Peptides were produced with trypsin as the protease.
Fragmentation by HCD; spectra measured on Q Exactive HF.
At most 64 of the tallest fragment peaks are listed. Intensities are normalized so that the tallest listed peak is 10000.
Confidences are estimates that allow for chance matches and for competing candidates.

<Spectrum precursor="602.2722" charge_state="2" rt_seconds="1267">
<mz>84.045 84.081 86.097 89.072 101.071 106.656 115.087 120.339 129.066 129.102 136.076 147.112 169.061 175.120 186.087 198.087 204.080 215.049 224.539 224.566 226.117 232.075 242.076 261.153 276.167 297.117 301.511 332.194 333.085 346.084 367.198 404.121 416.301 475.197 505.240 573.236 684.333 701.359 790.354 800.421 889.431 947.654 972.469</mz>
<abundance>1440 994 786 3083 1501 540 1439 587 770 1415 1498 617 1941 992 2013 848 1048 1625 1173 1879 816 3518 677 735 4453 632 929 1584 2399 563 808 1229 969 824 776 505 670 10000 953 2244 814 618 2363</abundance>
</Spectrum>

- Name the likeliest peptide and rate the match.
  AC[+57.0215]GDVPVNDTR
Estimated probability: 0.90

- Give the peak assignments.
  y1 175.120 | a2 204.080 | b2 232.075 | y2 276.167 | C[+57.0215]GD internal 333.085 | b4 404.121 | y4 505.240 | y6-NH3 684.333 | y6 701.359 | y7 800.421 | y9 972.469